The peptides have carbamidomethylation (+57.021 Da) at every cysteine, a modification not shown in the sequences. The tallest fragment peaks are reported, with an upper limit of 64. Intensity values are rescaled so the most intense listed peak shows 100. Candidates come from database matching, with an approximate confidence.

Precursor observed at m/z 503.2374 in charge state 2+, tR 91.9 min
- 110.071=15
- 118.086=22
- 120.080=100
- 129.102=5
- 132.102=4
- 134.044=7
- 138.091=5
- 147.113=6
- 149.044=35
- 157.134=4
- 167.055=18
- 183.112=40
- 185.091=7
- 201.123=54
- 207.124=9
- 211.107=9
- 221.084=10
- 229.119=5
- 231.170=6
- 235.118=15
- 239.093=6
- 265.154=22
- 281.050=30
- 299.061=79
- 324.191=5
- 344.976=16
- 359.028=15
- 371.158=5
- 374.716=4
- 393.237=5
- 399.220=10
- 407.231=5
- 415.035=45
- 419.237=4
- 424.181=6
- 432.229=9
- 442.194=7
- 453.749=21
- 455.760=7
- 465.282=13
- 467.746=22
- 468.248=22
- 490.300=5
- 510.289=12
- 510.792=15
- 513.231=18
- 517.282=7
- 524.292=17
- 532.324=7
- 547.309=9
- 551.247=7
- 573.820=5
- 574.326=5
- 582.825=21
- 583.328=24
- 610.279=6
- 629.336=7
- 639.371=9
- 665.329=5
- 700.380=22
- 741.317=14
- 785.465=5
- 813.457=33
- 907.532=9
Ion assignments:
y1: 118.086
immonium F: 120.080
y2: 265.154
b5-H2O: 424.181
b5: 442.194
b6: 513.231
b7: 610.279
b8: 741.317
Plausible peptides: {"APSADAPMFV": 0.80}
Neutral mass: 1004.460 Da

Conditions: The sample was prepared from Cricetulus griseus. Experimental condition: strain: CHO-K1 (monoclonal antibody producing); material: cells; medium: SFM-II; treatment: temperature shift to 31 °C. Digestion protease: trypsin. Spectra were recorded on Orbitrap Eclipse using HCD fragmentation.